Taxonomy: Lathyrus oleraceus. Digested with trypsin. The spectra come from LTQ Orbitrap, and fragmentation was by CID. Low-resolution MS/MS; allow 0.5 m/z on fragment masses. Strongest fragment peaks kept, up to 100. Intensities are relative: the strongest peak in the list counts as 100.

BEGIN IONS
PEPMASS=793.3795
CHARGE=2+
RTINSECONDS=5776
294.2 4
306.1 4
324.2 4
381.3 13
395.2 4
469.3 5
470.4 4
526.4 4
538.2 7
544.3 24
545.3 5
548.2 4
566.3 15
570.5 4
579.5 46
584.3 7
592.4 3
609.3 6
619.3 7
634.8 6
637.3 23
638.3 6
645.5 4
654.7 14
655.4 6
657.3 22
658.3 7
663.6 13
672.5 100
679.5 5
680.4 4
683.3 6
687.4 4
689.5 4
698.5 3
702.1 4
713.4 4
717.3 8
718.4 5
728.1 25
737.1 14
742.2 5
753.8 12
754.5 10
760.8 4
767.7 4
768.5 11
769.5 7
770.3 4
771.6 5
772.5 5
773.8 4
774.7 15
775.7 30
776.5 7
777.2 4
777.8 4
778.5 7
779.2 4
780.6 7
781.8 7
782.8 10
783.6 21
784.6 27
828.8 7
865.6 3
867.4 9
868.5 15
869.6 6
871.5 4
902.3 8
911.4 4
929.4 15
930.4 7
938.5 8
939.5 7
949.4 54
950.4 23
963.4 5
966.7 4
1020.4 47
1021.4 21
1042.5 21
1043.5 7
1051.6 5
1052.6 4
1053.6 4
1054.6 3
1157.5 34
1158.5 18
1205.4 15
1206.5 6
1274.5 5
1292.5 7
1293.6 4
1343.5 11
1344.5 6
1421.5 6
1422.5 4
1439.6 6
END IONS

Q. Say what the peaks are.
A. 294.2 is y2; 381.3 is y3; 544.3 is y4; 657.3 is y5; 949.4 is y7; 1020.4 is y8; 1157.5 is y9; 579.5 is y9 2+; 1343.5 is y11; 672.5 is y11 2+; 737.1 is y12 2+; 566.3 is b5; 637.3 is b6; 929.4 is b8; 1042.5 is b9; 1205.4 is b10; 1292.5 is b11; 1439.6 is b12; 548.2 is b5-H2O; 911.4 is b8-H2O; 1274.5 is b11-H2O; 1421.5 is b12-H2O; 538.2 is a5; 609.3 is a6; 784.6 is prec-H2O 2+; 545.3 is y4 isotope; 638.3 is b6 isotope; 658.3 is y5 isotope; 930.4 is b8 isotope; 950.4 is y7 isotope; 1021.4 is y8 isotope; 1043.5 is b9 isotope; 1158.5 is y9 isotope; 1206.5 is b10 isotope; 1293.6 is b11 isotope; 1344.5 is y11 isotope; 1422.5 is b12-H2O isotope

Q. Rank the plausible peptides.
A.
1) LEGEHAYEIYSFK (confidence 0.99)

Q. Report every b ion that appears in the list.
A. b5, b6, b8, b9, b10, b11 and b12.

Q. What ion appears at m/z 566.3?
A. That peak, m/z 566.3, is b5: the first 5 residues (LEGEH), charge 1+.